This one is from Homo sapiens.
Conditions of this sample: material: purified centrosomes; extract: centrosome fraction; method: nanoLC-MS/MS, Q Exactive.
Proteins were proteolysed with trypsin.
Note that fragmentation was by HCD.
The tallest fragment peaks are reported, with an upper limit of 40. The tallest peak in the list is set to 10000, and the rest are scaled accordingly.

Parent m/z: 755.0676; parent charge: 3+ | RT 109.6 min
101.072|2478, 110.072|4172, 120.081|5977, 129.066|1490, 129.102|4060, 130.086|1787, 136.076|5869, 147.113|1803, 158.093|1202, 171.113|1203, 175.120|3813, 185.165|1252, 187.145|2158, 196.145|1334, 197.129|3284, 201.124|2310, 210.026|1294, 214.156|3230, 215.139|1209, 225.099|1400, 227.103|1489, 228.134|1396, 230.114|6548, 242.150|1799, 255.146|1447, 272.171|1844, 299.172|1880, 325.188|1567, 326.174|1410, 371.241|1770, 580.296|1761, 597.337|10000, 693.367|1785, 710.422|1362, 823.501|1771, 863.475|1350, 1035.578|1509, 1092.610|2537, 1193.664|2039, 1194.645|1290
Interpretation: QLTQNFLSHTGPDLIPEVPR picked at isotope +1, 90%
Formula: C101H160N28O31
Calculated monoisotopic mass: 2261.1804 Da
Intensity explained: 72%
Taxon: Homo sapiens
Observed mass: 2262.181 Da (M+1 peak)
Residues whose order the peaks leave open: Q1-L2, T3-H9, P12-D13, P16-E17
Peak labels:
* 101.072 = a1
* 110.072 = Imm-H
* 120.081 = Imm-F
* 158.093 = y1-NH3
* 175.120 = y1
* 187.145 = int LT-CO
* 197.129 = int VP
* 201.124 = int LS
* 214.156 = a2
* 215.139 = int LT
* 225.099 = int SH
* 227.103 = int PE
* 230.114 = int TQ
* 242.150 = b2
* 255.146 = y2-NH3
* 272.171 = y2
* 299.172 = y5 2+
* 325.188 = b3-H2O
* 326.174 = b3-NH3
* 371.241 = y3
* 597.337 = y5
* 710.422 = y6
* 823.501 = y7
* 1035.578 = y9
* 1092.610 = y10
* 1193.664 = y11